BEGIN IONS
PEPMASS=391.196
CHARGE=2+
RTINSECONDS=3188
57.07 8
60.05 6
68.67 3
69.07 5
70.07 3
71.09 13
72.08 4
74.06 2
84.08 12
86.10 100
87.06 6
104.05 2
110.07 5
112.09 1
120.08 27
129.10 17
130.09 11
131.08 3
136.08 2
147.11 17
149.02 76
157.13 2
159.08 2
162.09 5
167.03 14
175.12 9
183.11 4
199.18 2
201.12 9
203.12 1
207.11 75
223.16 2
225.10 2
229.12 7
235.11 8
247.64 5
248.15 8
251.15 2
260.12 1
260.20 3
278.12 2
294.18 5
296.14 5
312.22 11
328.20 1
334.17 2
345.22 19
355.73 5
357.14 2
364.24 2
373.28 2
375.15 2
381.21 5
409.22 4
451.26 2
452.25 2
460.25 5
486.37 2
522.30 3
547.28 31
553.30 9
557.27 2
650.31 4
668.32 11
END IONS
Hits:
#1 SFSDGIR, probability 0.90
Modified residues: none | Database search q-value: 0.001 | Neutral mass: 780.377 Da | Residues whose order the peaks leave open: S1-F2, G5-I6
Fragment matches: {"a_1": 60.05, "Imm-L/I": 86.10, "Imm-R-NH3": 112.09, "Imm-F": 120.08, "y_1": 175.12, "a_2": 207.11, "b_2": 235.11, "y_3-NH3": 328.20, "y_3": 345.22, "y_4": 460.25, "y_5": 547.28}
Looks chimeric with: IDTASFK (2+, m/z 391.21): y_1 147.11, b_2 229.12, y_2 294.18, y_3 381.21, y_4 452.25, y_5 553.30, y_6 668.32

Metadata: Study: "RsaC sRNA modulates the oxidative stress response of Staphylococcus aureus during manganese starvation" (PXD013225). The sample was prepared from Staphylococcus aureus. Experimental condition: material: cytoplasmic proteins; method: label-free nanoLC-MS/MS. The protease used was trypsin.